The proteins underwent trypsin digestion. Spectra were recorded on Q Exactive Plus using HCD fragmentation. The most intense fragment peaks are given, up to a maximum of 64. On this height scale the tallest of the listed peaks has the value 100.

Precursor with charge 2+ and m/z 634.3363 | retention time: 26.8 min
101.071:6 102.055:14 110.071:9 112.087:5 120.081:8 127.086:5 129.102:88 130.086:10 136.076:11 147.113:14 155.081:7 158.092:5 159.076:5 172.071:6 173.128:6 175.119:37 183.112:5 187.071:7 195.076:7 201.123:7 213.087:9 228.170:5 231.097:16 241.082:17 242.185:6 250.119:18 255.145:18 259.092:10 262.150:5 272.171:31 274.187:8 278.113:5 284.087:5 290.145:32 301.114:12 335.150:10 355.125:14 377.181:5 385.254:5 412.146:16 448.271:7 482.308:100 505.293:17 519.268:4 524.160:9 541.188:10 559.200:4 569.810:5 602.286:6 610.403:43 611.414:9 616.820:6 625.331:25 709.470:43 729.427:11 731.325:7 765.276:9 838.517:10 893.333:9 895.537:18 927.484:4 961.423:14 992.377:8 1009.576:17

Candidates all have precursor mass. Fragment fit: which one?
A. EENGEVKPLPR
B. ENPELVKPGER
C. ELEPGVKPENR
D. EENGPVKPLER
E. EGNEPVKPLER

A. The number of matched b and y ions is 14 for A, 2 for B, 3 for C, 8 for D and 5 for E.

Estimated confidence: 99%
Assignments:
102.055  a1
112.087  immonium R-NH3
158.092  y1-NH3
159.076  internal-GE-CO
172.071  internal-NG
175.119  y1
187.071  internal-GE
228.170  internal-VK
231.097  a2
241.082  b2-H2O
255.145  y2-NH3
259.092  b2
272.171  y2
301.114  internal-ENG
355.125  b3-H2O
385.254  y3
412.146  b4-H2O
448.271  y8^2
482.308  y4
505.293  y9^2
541.188  b5-H2O
559.200  b5
569.810  y10^2
610.403  y5
625.331  precursor-H2O^2
709.470  y6
838.517  y7
895.537  y8
1009.576  y9